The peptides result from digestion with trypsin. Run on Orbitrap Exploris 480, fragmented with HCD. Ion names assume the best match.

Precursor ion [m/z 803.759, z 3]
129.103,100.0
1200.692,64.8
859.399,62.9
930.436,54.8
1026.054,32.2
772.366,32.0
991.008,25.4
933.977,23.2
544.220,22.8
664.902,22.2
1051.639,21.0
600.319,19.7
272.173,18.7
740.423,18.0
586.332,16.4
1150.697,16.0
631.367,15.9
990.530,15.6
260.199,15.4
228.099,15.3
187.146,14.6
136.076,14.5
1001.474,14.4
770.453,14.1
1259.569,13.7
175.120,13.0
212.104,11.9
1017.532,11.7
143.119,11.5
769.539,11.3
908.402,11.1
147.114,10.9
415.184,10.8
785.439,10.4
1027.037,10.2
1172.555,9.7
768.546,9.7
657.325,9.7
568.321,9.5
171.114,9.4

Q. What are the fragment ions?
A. 136.076: immonium Y; 143.119: internal AV-CO; 171.114: internal AV; 175.120: y1; 228.099: b3-H2O; 600.319: y4; 740.423: b16++; 770.453: b8; 772.366: y6; 859.399: y7; 930.436: y8; 933.977: y18++; 990.530: y19++; 1001.474: y9; 1017.532: y20-NH3++; 1026.054: y20++; 1051.639: b11; 1150.697: b12; 1172.555: y11; 1259.569: y12

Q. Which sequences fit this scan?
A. GSTLALARPLAVSGNAASGDYYVR, 0.99

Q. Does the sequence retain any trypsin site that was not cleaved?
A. None.

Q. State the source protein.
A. [Fe-S]-binding protein (C3Y92_12670, A0A4P6HLG0, Solidesulfovibrio carbinolicus), residues 470 to 493.

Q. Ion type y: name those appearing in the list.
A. y1, y4, y6, y7, y8, y9, y11, y12, y18, y19 and y20.

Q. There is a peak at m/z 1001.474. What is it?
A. m/z 1001.474 = y9; the last 9 residues (AASGDYYVR), charge 1+.